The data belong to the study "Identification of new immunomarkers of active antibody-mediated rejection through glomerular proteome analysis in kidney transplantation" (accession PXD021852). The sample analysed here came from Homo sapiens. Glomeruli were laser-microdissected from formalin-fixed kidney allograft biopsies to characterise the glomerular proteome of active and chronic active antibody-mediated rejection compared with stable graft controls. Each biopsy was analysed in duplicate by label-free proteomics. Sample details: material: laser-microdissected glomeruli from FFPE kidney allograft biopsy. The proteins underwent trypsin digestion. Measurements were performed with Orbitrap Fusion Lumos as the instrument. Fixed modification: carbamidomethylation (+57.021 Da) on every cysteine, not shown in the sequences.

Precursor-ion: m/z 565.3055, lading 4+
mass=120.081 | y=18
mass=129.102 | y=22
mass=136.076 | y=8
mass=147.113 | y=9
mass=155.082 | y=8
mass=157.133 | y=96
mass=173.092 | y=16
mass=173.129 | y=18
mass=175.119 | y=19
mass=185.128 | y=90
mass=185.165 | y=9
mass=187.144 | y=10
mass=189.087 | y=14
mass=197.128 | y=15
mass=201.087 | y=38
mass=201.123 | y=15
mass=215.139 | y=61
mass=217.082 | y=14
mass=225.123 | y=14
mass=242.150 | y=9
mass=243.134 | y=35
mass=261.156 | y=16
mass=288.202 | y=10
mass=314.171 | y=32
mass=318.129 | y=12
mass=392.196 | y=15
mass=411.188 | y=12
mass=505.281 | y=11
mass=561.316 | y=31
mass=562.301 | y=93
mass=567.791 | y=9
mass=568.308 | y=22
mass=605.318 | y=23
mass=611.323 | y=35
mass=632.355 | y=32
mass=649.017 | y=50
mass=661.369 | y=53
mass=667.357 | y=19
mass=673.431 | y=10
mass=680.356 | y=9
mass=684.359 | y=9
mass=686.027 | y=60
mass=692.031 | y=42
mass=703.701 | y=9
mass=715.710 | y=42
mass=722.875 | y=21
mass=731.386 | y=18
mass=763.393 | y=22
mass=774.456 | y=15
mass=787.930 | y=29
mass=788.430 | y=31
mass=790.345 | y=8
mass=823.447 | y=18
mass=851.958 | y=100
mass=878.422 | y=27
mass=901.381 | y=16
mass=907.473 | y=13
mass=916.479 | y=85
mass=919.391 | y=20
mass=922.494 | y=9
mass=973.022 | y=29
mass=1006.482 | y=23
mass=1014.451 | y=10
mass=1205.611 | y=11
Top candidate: LAELEGALQKAKQDMACLIR
Match confidence: 0.99
Elemental formula: C96H168N28O30S2; Theoretical neutral mass: 2257.1923 Da; Matched intensity: 66%; Backbone bonds with an ion: 18 of 19; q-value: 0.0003
Peak identities:
a2	157.13
internal AE-CO	173.09
y1	175.12
b2	185.13
internal AE	201.09
internal EL-CO	215.14
internal EL-H2O	225.12
internal LQ	242.15
internal EL	243.13
y2	288.20
b3	314.17
y4	561.32
y9 2+	567.79
y15 3+	568.31
y16 3+	611.32
y5	632.36
y17 3+	649.02
y11 2+	667.36
b7	684.36
y18 3+	692.03
y19 3+	715.71
y12-NH3 2+	722.88
y12 2+	731.39
y6	763.39
y13 2+	787.93
y13 2+ 13C	788.43
y14 2+	823.45
y15 2+	851.96
y7	878.42
y16 2+	916.48
y17 2+	973.02
y8	1006.48
y10	1205.61